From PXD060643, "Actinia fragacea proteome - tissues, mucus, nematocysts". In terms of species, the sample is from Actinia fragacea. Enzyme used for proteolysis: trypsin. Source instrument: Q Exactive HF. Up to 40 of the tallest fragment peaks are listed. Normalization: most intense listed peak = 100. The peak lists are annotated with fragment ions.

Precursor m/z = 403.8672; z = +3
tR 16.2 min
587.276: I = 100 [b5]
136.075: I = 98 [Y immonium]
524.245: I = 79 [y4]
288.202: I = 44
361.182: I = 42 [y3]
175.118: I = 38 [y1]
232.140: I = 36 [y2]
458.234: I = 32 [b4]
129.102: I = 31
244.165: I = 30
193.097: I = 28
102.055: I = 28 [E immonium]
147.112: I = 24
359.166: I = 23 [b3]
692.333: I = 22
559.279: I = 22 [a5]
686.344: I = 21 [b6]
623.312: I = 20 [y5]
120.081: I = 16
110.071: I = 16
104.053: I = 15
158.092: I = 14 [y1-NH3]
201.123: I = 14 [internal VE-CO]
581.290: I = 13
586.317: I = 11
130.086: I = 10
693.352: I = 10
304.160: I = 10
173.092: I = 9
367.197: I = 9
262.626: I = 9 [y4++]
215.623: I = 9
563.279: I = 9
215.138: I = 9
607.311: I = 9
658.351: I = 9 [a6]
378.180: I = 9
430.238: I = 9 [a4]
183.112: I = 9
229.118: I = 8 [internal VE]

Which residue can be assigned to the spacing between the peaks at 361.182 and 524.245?
Subtraction gives 163.063, which matches the residue mass of tyrosine (Y) (163.063).

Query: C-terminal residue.
The residue is arginine (R).

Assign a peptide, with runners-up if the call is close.
SRDVEVYEGR, probability 99%

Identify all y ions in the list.
y1, y2, y3, y4 and y5.

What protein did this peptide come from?
Ankyrin-3-like (LOC116290152, A0A6P8H994, Actinia tenebrosa), residues 1320 to 1329 (shared; other genes: 1).

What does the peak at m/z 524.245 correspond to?
Ion: y4. m/z: 524.245. Corresponds to the last 4 residues (YEGR), charge 1+.

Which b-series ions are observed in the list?
b3, b4, b5 and b6.